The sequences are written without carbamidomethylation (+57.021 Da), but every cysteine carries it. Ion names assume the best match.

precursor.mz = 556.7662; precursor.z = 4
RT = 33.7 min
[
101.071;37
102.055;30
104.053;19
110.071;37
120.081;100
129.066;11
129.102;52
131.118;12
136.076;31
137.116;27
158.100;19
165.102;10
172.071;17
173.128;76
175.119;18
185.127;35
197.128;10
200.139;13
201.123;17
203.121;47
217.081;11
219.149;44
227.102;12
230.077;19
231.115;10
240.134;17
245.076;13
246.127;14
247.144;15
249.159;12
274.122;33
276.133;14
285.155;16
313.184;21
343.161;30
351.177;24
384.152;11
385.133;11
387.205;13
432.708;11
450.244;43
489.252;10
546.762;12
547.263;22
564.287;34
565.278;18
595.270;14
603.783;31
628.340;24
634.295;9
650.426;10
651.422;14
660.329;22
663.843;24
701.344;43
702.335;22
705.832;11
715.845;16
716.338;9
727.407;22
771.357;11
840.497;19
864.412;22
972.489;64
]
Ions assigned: 185.127 y1, 313.184 y2, 450.244 y3, 564.287 y4, 701.344 y5, 351.177 y5²⁺, 864.412 y6, 432.708 y6²⁺, 489.252 y7²⁺, 546.762 y8²⁺, 603.783 y9²⁺, 660.329 y10²⁺, 247.144 b2, 547.263 y4-NH3, 595.270 y9-NH3²⁺, 715.845 y11-NH3²⁺, 219.149 a2, 343.161 internal LND, 101.071 imm(Q), 102.055 imm(E), 110.071 imm(H), 120.081 imm(F), 136.076 imm(Y)
Best candidate: VFQGTDEQLNDLYHNHQR[+10.0083]
Probability: 99%
Theoretical neutral mass: 2223.0333 Da
Precursor error: +1.1 ppm
Share of listed intensity explained: 46%
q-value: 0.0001
Protein: DNA repair protein RAD50 (RAD50, Q92878)
Location: 296-313
Residues the ladder does not order: V1-F2, Q3-Q8

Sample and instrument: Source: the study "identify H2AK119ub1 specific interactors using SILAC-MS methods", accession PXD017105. Taxon: Homo sapiens. Recorded for this sample: strain: HEK293T; material: nuclear extract pull-down; extract: mononucleosome pull-down, in-gel digest; bait: H2AK119ub1 mononucleosome and unmodified H2A mononucleosome mixed. Digestion was done with trypsin. The measurements used Q Exactive as the mass spectrometer and HCD for fragmentation.